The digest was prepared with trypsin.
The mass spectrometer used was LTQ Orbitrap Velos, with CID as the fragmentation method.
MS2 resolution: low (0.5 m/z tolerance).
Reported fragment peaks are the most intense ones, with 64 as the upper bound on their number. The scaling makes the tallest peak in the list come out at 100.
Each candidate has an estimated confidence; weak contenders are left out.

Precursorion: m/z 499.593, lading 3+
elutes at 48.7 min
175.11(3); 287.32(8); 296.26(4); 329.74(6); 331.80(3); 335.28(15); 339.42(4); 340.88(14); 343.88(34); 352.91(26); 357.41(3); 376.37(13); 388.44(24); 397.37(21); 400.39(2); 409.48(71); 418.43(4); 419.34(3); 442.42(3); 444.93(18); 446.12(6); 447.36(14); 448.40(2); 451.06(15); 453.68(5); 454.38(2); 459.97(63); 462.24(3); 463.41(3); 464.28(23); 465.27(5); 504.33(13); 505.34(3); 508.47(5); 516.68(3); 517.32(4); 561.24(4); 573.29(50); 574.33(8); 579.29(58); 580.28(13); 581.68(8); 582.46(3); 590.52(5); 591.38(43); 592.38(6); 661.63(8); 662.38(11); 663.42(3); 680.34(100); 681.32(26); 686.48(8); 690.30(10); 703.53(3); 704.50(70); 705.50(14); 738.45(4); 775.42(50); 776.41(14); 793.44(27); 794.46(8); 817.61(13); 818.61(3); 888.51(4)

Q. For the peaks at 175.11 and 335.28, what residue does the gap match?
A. That is a gap of 160.17, so it matches cysteine (C) with carbamidomethylation (residue mass 160.03).

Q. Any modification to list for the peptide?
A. Yes. Modification list: an iTRAQ 8-plex tag on the N-terminus and carbamidomethylation on C10.

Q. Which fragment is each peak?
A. 175.11 -> y1, 335.28 -> y2, 340.88 -> y5²⁺, 343.88 -> b5-H2O²⁺, 352.91 -> b5²⁺, 376.37 -> b1, 388.44 -> y6-H2O²⁺, 397.37 -> y6²⁺, 409.48 -> b6²⁺, 444.93 -> y7-H2O²⁺, 447.36 -> b2, 448.40 -> b2 13C, 451.06 -> b7-H2O²⁺, 459.97 -> b7²⁺, 464.28 -> y3, 465.27 -> y3 13C, 504.33 -> b3, 505.34 -> b3 13C, 579.29 -> y4, 580.28 -> y4 13C, 591.38 -> b4, 592.38 -> b4 13C, 680.34 -> y5, 681.32 -> y5 13C, 686.48 -> b5-H2O, 704.50 -> b5, 705.50 -> b5 13C, 793.44 -> y6, 794.46 -> y6 13C, 817.61 -> b6, 818.61 -> b6 13C, 888.51 -> y7-H2O

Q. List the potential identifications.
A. (+304.21)-AAGSLLTDEC(+57.02)R
Conf.: 0.99

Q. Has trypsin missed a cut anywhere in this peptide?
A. Zero.

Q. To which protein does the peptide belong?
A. ADP-ribose glycohydrolase MACROD1 (Macrod1, Q8K4G6, Rattus norvegicus), residues 123 to 133.

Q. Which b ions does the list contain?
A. b1, b2, b3, b4, b5, b6 and b7.